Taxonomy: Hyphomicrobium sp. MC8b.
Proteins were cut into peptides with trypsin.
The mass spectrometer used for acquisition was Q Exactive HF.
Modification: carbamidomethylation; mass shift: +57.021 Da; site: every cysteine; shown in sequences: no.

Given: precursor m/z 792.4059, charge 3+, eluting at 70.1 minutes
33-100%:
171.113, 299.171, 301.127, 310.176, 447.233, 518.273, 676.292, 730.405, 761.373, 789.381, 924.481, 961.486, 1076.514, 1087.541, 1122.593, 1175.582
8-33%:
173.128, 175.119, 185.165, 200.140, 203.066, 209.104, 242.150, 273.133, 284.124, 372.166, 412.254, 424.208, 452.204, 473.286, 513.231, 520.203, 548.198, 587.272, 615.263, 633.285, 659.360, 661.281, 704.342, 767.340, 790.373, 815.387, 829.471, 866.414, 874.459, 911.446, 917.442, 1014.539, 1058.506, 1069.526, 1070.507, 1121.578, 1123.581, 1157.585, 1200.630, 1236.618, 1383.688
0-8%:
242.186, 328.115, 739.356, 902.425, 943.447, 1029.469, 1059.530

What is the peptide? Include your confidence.
1. AVQLKPDDGYIVDSLGWAHYK (secure, 99%)

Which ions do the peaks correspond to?
- b2, 171.113
- int. DS, 203.066
- int. AH, 209.104
- int. QL, 242.150
- int. LK, 242.186
- int. HY-28, 273.133
- b3, 299.171
- int. HY, 301.127
- y2, 310.176
- int. PDD, 328.115
- int. AHY, 372.166
- b4, 412.254
- y3, 447.233
- int. GWAH, 452.204
- y4, 518.273
- int. PDDGY, 548.198
- int. PDDGYI, 661.281
- y5, 704.342
- y6, 761.373
- y7, 874.459
- b9, 924.481
- y8, 961.486
- y9-18, 1058.506
- b10-18, 1069.526
- b10-17, 1070.507
- y9, 1076.514
- b10, 1087.541
- y10-18, 1157.585
- y10, 1175.582
- b11, 1200.630

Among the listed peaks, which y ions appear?
y2, y3, y4, y5, y6, y7, y8, y9 and y10.

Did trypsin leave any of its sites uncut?
Count: 0.